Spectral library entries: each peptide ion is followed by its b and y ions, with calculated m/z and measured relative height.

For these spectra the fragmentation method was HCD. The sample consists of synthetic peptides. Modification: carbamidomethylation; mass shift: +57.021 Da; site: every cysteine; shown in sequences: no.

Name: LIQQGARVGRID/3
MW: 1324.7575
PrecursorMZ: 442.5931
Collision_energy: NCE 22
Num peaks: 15
134.045 1 y1
227.175 9 b2
355.234 1 b3
358.214 1 y6++
384.230 1 b7++
393.733 1 y7++
422.243 4 y8++
460.251 1 y4
483.293 1 b4
486.273 10 y9++
540.314 1 b5
540.325 1 b10++
550.302 100 y10++
559.320 1 y5
606.844 17 y11++

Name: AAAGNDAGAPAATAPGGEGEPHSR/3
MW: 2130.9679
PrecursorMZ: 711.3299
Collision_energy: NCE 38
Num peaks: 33
143.081 17 b2
175.119 8 y1
214.119 6 b3
248.635 3 y4++
262.151 6 y2
271.140 3 b4
313.156 4 y5++
385.183 2 b5
399.210 2 y3
434.699 2 y8++
463.210 3 y9++
496.263 54 y4
500.210 4 b6
511.736 34 y10++
547.255 3 y11++
571.247 1 b7
625.305 3 y5
628.269 6 b8
682.327 27 y6
699.306 18 b9
717.342 2 y15++
796.358 3 b10
811.369 5 y7
867.396 7 b11
868.391 17 y8
925.412 36 y9
938.433 2 b12
1022.465 100 y10
1093.502 11 y11
1194.550 8 y12
1265.587 4 y13
1336.624 2 y14
1433.677 5 y15

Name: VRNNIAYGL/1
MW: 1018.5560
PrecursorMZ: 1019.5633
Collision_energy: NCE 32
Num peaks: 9
256.177 78 b2
352.187 17 y3
370.220 59 b3
484.263 100 b4
597.347 51 b5
668.384 61 b6
831.447 62 b7
888.469 74 b8
920.495 22 y8

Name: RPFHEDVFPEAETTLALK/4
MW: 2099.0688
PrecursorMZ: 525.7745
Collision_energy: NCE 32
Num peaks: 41
147.113 11 y1
201.118 1 b3++
222.663 1 y4++
254.161 4 b2
260.197 13 y2
269.648 2 b4++
273.186 1 y5++
323.710 2 y6++
331.234 21 y3
334.169 3 b5++
343.503 1 b8+++
375.854 1 b9+++
388.232 2 y7++
391.683 55 b6++
401.230 2 b3
418.868 1 b10+++
423.750 1 y8++
441.217 100 b7++
442.547 1 b11+++
444.318 15 y4
488.271 1 y9++
514.751 90 b8++
536.798 2 y10++
538.288 4 b4
545.366 21 y5
563.277 9 b9++
614.300 4 b16+++
627.799 27 b10++
646.413 43 y6
663.317 8 b11++
667.331 2 b5
727.839 2 b12++
775.456 19 y7
778.362 1 b13++
782.358 11 b6
846.493 15 y8
881.426 24 b7
975.536 2 y9
1028.495 39 b8
1254.590 1 b10
1325.627 1 b11

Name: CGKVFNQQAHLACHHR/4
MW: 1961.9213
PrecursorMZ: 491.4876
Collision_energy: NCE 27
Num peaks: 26
175.119 30 y1
225.122 6 y3++
310.821 7 y7+++
312.178 24 y2
334.500 5 y8+++
353.671 6 b6++
397.198 20 y6++
417.700 26 b7++
449.237 5 y3
457.886 7 y11+++
465.727 67 y7++
501.246 100 y8++
506.909 6 y12+++
539.932 7 y13+++
565.275 55 y9++
585.777 17 b10++
596.944 7 b15+++
601.638 23 y15+++
609.267 19 y4
629.305 42 y10++
680.305 25 y5
686.326 37 y11++
706.334 18 b6
757.853 7 b13++
759.860 14 y12++
793.389 19 y6

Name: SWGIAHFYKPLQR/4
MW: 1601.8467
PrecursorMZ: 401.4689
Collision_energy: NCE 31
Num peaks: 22
175.119 19 y1
257.161 34 y4++
274.119 12 b2
303.178 14 y2
321.208 5 y5++
331.140 1 b3
363.538 15 y8+++
387.217 10 y9+++
402.740 2 y6++
416.262 21 y3
424.912 3 y10+++
443.919 16 y11+++
476.274 15 y7++
513.314 100 y4
544.804 19 y8++
580.322 33 y9++
636.864 1 y10++
641.409 11 y5
665.375 7 y11++
804.473 18 y6
951.541 19 y7
1088.600 1 y8

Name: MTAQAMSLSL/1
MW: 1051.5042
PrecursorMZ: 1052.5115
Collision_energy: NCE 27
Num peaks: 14
219.134 7 y2
233.095 9 b2
304.133 7 b3
419.250 5 y4
432.191 28 b4
503.228 100 b5
550.291 9 y5
621.328 10 y6
634.269 69 b6
721.301 52 b7
749.386 11 y7
820.423 6 y8
834.385 56 b8
921.417 39 b9

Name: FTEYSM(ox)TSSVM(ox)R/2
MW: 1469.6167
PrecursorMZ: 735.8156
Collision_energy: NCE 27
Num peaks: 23
175.119 11 y1
249.123 36 b2
322.154 19 y2
378.166 41 b3
421.223 10 y3
422.189 4 y7++
465.705 10 y8++
508.255 26 y4
541.229 12 b4
547.236 18 y9++
595.287 47 y5
611.758 11 y10++
628.261 6 b5
662.281 11 y11++
696.334 59 y6
775.297 4 b6
843.370 37 y7
876.344 2 b7
930.402 100 y8
963.376 2 b8
1093.465 58 y9
1222.508 35 y10
1323.556 4 y11

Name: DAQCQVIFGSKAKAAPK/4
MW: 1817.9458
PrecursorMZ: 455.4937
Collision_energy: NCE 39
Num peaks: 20
147.113 53 y1
187.071 27 b2
244.166 100 y2
315.130 29 b3
315.203 13 y3
357.237 5 y7++
386.240 12 y4
400.753 14 y8++
429.264 40 y9++
475.161 24 b4
502.798 75 y10++
514.335 13 y5
559.340 14 y11++
585.372 35 y6
603.219 16 b5
702.288 6 b6
713.467 7 y7
800.499 5 y8
857.520 18 y9
1004.589 8 y10

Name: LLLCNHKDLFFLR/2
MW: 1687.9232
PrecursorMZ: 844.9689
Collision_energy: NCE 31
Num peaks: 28
175.119 36 y1
227.175 74 b2
288.203 10 y2
340.259 16 b3
435.271 19 y3
500.290 3 b4
538.306 16 y8++
582.340 17 y4
595.327 14 y9++
614.333 4 b5
627.837 3 b10++
675.343 56 y10++
695.424 57 y5
731.885 100 y11++
751.392 14 b6
788.427 27 y12++
810.451 50 y6
879.487 10 b7
938.546 54 y7
994.514 17 b8
1075.605 39 y8
1107.598 8 b9
1189.648 34 y9
1254.666 5 b10
1349.678 32 y10
1401.735 4 b11
1462.762 15 y11
1514.819 5 b12

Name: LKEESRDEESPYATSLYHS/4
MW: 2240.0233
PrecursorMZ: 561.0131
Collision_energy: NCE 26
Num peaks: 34
242.186 7 b2
243.109 17 y2
260.132 1 y4++
303.648 4 y5++
354.172 15 y6++
371.229 2 b3
389.690 2 y7++
401.854 1 b10+++
406.172 22 y3
429.719 1 b7++
434.205 4 b11+++
488.560 1 b12+++
494.241 1 b8++
500.271 1 b4
512.239 2 b13+++
519.256 23 y4
519.748 4 y9++
545.921 5 b14+++
552.250 20 y14+++
558.762 6 b9++
563.264 2 y10++
602.278 100 b10++
606.288 46 y5
650.804 43 b11++
692.307 1 y12++
707.336 46 y6
732.336 75 b12++
767.855 49 b13++
778.373 25 y7
818.378 5 b14++
861.894 3 b15++
941.436 3 y8
1116.517 1 b9
1203.549 3 b10

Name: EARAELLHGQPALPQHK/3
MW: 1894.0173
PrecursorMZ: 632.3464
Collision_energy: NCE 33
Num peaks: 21
147.113 37 y1
284.172 31 y2
395.732 13 y7++
460.751 52 b8++
489.262 56 b9++
509.283 62 y4
553.291 98 b10++
556.802 11 y10++
557.268 17 b5
622.367 11 y5
637.336 41 b12++
670.352 25 b6
693.404 6 y6
693.878 34 b13++
783.436 100 b7
790.457 76 y7
806.434 22 b15++
920.495 21 b8
975.537 20 y9
977.516 12 b9
1105.575 17 b10

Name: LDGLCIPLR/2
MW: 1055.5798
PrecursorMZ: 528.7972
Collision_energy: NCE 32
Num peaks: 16
175.119 9 y1
229.118 25 b2
286.140 37 b3
288.203 2 y2
329.689 4 y5++
385.256 54 y3
399.224 3 b4
414.742 1 y7++
472.255 1 y8++
498.340 28 y4
559.254 2 b5
658.370 100 y5
672.339 1 b6
771.455 9 y6
828.476 67 y7
943.503 48 y8